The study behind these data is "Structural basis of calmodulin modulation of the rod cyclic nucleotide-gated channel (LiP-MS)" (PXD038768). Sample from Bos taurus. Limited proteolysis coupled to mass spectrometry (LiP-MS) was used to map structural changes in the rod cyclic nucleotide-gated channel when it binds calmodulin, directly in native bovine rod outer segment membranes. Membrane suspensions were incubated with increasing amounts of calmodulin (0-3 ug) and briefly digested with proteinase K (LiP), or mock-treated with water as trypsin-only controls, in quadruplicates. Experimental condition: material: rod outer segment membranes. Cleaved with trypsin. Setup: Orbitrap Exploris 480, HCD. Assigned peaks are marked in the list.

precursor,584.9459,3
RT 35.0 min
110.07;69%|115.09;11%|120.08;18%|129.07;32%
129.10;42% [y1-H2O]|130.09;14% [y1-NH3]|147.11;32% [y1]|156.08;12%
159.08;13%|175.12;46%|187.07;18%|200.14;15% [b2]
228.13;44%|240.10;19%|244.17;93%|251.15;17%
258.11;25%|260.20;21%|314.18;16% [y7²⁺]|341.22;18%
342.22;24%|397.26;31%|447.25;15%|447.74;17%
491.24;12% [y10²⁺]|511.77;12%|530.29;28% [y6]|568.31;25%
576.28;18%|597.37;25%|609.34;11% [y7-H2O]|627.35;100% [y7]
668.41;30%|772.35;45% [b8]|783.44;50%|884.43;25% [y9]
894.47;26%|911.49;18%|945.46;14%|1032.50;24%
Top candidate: AKDEVDGGPPC[Carbamidomethyl]PPGGTAK
Match confidence: high, 90%
Close rivals: none in contention
PTMs: carbamidomethylation on C11
Chemical formula: C73H117N21O27S
Theoretical neutral mass: 1751.8148 Da
From protein: Cell cycle control protein 50A (TMEM30A, Q17QL5)
Protein positions: 7-24
Species: Bos taurus
Neutral mass: 1751.816 Da
Residues the ladder does not order: A1-K2, D3-G8, P10-C11, P13-A17